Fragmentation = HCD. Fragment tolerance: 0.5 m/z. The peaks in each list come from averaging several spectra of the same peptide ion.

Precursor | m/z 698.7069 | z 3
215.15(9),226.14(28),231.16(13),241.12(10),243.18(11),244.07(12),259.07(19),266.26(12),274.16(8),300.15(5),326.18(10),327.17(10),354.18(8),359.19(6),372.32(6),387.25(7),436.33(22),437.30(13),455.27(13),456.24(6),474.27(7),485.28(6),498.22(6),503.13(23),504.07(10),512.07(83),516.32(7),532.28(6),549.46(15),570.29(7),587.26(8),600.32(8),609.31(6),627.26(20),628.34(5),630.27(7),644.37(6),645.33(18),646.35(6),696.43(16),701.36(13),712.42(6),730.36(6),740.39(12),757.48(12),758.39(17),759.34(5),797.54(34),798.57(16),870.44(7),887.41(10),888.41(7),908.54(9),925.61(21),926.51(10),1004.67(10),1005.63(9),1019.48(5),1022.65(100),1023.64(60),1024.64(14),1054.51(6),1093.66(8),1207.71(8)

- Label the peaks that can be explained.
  [(266.26, "y2"), (436.33, "y4"), (549.46, "y5"), (696.43, "y6"), (797.54, "y7"), (925.61, "y8"), (1022.65, "y9"), (512.07, "y9(2+)"), (1093.66, "y10"), (1207.71, "y11"), (259.07, "b2"), (372.32, "b3"), (645.33, "b6"), (758.39, "b7"), (887.41, "b8"), (908.54, "y8-NH3"), (1004.67, "y9-H2O"), (241.12, "b2-H2O"), (354.18, "b3-H2O"), (455.27, "b4-H2O"), (570.29, "b5-H2O"), (627.26, "b6-H2O"), (740.39, "b7-H2O"), (1054.51, "b10-H2O"), (231.16, "a2"), (730.36, "a7"), (628.34, "b6-H2O M+1"), (646.35, "b6 M+1"), (759.34, "b7 M+1"), (798.57, "y7 M+1"), (888.41, "b8 M+1"), (926.51, "y8 M+1"), (1023.64, "y9 M+1")]

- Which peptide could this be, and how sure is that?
  EEITDGLENAPQTFIGLL(+6.02)K
Match confidence: near certain

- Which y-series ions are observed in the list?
  y2, y4, y5, y6, y7, y8, y9, y10 and y11.

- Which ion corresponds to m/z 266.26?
  That peak, m/z 266.26, is y2: the last 2 residues (LK), charge 1+.

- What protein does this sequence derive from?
  NADPH-dependent curcumin reductase (curA, P76113), residues 312 to 330.